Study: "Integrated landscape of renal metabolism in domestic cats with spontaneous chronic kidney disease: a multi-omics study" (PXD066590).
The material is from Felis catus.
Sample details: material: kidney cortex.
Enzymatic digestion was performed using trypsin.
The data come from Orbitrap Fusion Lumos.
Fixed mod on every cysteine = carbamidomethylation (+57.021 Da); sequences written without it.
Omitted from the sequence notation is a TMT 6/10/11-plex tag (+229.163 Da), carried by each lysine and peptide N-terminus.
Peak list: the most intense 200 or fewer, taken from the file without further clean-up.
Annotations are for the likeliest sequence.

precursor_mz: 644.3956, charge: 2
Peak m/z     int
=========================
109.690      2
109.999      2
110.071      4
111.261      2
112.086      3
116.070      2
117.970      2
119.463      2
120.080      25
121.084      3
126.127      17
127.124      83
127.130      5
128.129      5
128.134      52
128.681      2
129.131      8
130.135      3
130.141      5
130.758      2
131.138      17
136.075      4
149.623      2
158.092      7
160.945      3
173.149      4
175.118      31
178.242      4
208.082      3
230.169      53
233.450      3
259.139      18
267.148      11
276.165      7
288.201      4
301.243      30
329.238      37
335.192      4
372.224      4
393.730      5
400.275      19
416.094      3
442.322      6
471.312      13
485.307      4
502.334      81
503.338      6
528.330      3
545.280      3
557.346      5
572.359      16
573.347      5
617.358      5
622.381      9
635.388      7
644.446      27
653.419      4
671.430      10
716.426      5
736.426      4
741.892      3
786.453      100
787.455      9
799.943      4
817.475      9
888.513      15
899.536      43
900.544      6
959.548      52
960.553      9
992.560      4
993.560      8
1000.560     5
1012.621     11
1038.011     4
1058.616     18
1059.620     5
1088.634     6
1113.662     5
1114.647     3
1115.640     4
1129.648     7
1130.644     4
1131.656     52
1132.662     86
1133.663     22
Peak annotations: [(175.118, "y1 +R"), (276.165, "y2 +T"), (502.334, "y4 +LI"), (617.358, "y5 +D"), (716.426, "y6 +V"), (817.475, "y7 +T"), (888.513, "y8 +A"), (959.548, "y9 +A"), (329.238, "b1 +V"), (400.275, "b2 +A"), (471.312, "b3 +A"), (572.359, "b4 +T"), (671.430, "b5 +V"), (786.453, "b6 +D"), (899.536, "b7 +L"), (1012.621, "b8 +I"), (1113.662, "b9 +T"), (158.092, "y1-NH3"), (259.139, "y2-NH3"), (372.224, "y3-NH3"), (485.307, "y4-NH3"), (653.419, "b5-H2O"), (301.243, "a1"), (635.388, "precursor-H2O 2+"), (112.086, "R-NH3 immonium"), (230.169, "whole tag"), (126.127, "reporter ion"), (127.124, "reporter ion"), (127.130, "reporter ion"), (128.129, "reporter ion"), (128.134, "reporter ion"), (129.131, "reporter ion"), (130.135, "reporter ion"), (130.141, "reporter ion"), (131.138, "reporter ion"), (503.338, "y4 13C"), (787.455, "b6 13C"), (900.544, "b7 13C"), (960.553, "y9 13C")]
Top hit: VAATVDLITR
Certainty: 0.99
Formula: C54[13C]4H103N14[15N]O17
Theoretical neutral mass: 1286.7761 Da
Mass error: +0.4 ppm
Share of listed intensity explained: 67%
Bonds covered: 9 of 9
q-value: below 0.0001
Taxon: Felis catus
Order not fixed by the main ion series: none